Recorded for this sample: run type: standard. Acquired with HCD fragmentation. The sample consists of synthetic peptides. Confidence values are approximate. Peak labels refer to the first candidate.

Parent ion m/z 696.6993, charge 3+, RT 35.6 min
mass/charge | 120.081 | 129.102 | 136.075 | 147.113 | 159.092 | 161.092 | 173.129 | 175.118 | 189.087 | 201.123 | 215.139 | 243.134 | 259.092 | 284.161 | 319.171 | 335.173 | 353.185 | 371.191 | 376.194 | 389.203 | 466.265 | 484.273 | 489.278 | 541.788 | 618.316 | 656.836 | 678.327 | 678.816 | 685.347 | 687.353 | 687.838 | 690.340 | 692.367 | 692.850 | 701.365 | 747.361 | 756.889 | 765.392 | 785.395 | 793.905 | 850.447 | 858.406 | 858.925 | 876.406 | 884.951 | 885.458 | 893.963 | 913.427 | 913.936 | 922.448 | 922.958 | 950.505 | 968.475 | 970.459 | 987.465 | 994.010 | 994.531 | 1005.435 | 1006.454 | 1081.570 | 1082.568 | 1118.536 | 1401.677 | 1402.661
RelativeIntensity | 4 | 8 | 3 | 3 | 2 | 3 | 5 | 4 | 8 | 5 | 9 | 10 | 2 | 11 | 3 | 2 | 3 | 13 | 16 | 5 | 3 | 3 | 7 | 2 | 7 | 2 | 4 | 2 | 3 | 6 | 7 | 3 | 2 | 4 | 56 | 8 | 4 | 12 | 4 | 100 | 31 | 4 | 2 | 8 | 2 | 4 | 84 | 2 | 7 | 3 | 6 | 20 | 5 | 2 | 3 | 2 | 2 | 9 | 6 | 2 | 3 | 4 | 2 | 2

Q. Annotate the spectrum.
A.
y1: 175.118
y11²⁺: 701.365
y12²⁺: 765.392
y13²⁺: 793.905
y14²⁺: 850.447
y15²⁺: 893.963
y16²⁺: 950.505
b2: 189.087
b4: 389.203
y11-NH3²⁺: 692.850
y13-NH3²⁺: 785.395
y15-H2O²⁺: 884.951
b3-H2O: 284.161
b4-H2O: 371.191
b5-H2O: 484.273
a2: 161.092
int. SI-CO: 173.129
int. SI: 201.123
int. LE-CO: 215.139
int. LE: 243.134
Imm-W: 159.092
y15-H2O²⁺ M+1: 885.458

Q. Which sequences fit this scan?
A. TSISIGQPTWNTQTRLER (confidence 99%)

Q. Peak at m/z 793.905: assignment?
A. The ion y13²⁺ accounts for m/z 793.905: the last 13 residues (GQPTWNTQTRLER), charge 2+.